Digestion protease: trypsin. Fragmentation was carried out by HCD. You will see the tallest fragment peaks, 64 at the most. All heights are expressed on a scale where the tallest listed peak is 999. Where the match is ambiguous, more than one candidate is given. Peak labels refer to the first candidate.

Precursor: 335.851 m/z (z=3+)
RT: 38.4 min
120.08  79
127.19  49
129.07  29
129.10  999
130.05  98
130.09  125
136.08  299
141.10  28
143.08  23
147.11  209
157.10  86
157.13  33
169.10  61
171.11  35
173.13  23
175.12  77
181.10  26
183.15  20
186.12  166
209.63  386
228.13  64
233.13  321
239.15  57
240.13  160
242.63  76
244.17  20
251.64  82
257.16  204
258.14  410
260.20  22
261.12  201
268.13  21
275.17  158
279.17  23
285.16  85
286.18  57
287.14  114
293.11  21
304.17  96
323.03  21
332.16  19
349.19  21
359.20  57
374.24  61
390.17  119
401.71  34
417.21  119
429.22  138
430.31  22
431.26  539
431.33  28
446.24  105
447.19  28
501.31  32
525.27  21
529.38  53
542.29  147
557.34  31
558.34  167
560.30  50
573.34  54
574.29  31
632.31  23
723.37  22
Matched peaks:
147.11 → y1 +K
275.17 → y2 +Q
374.24 → y3 +V
431.26 → y4 +G
560.30 → y5 +E
723.37 → y6 +Y
186.12 → b2 +GK
446.24 → b4 +PY
632.31 → b6 +EG
129.10 → y1-H2O
130.09 → y1-NH3
257.16 → y2-H2O
258.14 → y2-NH3
542.29 → y5-H2O
401.71 → y7-H2O^2+
169.10 → b2-NH3
429.22 → b4-NH3
285.16 → int GVQ
390.17 → int PYE
447.19 → int PYEG
136.08 → imm Y
Top candidate: GKPYEGVQK 99%
Chemical formula: C45H72N12O14 | Theoretical neutral mass: 1004.5291 Da | Precursor neutral mass: 1004.531 Da | Order not shown by the fragments: G1-K2